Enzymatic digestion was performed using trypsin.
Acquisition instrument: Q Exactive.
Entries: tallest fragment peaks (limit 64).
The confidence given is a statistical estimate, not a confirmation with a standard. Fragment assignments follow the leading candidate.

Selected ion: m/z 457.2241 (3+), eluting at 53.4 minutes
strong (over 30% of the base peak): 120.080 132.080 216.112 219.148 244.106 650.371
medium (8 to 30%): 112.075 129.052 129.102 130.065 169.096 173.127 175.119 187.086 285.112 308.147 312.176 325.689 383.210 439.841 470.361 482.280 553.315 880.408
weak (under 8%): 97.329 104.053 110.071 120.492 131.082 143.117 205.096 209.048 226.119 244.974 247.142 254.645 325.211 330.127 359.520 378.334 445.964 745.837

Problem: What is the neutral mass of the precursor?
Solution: Multiplying (m/z − 1.00728) by 3 gives a neutral mass of 1368.650 Da.

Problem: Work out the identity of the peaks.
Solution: y1 = 175.119; y2 = 312.176; y3 = 383.210; y4 = 482.280; y5 = 553.315; y6 = 650.371; y6++ = 325.689; b2 = 244.106; a2 = 216.112; int. PA = 169.096; int. FV-CO = 219.148; int. FV = 247.142; int. VDD = 330.127; imm H = 110.071; imm F = 120.080

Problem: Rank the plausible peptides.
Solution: GWFVDDPAVAHR (prob. 99%)